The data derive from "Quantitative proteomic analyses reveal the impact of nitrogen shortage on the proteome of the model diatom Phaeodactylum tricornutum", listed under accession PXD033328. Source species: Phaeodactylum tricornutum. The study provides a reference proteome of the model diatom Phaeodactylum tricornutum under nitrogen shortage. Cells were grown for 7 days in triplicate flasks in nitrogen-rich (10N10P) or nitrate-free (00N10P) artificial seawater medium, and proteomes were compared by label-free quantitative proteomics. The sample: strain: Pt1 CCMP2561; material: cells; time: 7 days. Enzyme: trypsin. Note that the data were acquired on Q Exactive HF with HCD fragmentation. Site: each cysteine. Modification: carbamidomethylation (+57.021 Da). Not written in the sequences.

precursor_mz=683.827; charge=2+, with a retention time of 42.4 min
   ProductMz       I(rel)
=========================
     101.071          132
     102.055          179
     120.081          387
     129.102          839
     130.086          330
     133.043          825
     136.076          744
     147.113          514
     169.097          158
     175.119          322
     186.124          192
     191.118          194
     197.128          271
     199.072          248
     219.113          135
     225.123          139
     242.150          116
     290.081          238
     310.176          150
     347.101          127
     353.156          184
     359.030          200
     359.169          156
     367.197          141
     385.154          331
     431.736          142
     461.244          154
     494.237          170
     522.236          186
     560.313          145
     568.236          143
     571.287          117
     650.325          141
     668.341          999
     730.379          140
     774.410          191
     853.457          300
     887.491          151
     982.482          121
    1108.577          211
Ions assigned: [(147.113, "y1"), (310.176, "y2"), (367.197, "y3"), (571.287, "y5"), (668.341, "y6"), (853.457, "y8"), (225.123, "b2"), (385.154, "b3"), (129.102, "y1-H2O"), (130.086, "y1-NH3"), (197.128, "a2"), (186.124, "int GK"), (290.081, "int CE"), (347.101, "int CEG"), (359.169, "int PGFG"), (522.236, "int PGFGY"), (101.071, "Imm-Q"), (102.055, "Imm-E"), (120.081, "Imm-F"), (133.043, "Imm-C(cam)"), (136.076, "Imm-Y")]
Peptide call: [Gln->pyro-Glu]-QLCEGKPGFGYK
Confidence in the match: 99%
Alternative assignments: none
Cleavages seen: 8 of 11; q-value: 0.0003; Protein match: Peptidyl-prolyl cis-trans isomerase (PHATRDRAFT_44585, B7FUK7); Location: 38-49; Species: Phaeodactylum tricornutum; Order taken from the database: Q1-L2, G5-K6, G8-F9